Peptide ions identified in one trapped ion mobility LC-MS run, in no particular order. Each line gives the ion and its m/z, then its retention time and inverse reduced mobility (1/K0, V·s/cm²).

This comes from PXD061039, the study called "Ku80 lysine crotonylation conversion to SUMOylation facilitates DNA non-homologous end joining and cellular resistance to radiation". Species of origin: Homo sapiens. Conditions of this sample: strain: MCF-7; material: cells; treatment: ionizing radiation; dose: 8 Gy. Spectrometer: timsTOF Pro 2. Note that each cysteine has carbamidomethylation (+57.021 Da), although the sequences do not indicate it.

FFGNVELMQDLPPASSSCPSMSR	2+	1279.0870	66.9	1.317
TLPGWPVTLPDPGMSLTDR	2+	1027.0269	78.6	1.208
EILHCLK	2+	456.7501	9.2	0.824
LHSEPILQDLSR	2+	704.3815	29.1	0.997
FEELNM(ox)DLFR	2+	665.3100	47.0	0.985
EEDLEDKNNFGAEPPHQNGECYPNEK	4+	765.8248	19.1	1.000
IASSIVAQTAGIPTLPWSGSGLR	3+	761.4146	74.9	0.902
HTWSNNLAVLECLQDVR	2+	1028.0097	58.6	1.186
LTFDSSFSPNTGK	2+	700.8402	34.1	0.980
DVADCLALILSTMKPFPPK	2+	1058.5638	86.5	1.314
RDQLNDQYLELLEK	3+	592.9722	48.7	0.813
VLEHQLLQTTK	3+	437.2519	13.7	0.791
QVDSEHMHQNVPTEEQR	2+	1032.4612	6.3	1.159
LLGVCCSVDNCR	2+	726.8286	24.0	1.013
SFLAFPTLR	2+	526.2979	61.2	0.876
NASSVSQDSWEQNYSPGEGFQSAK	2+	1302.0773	36.7	1.255
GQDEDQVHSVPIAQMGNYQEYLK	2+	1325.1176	52.3	1.325
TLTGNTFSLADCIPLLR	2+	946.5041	78.8	1.160
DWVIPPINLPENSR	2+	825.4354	71.7	1.077
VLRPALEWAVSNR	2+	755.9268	36.5	1.062
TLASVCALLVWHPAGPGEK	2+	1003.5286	63.0	1.268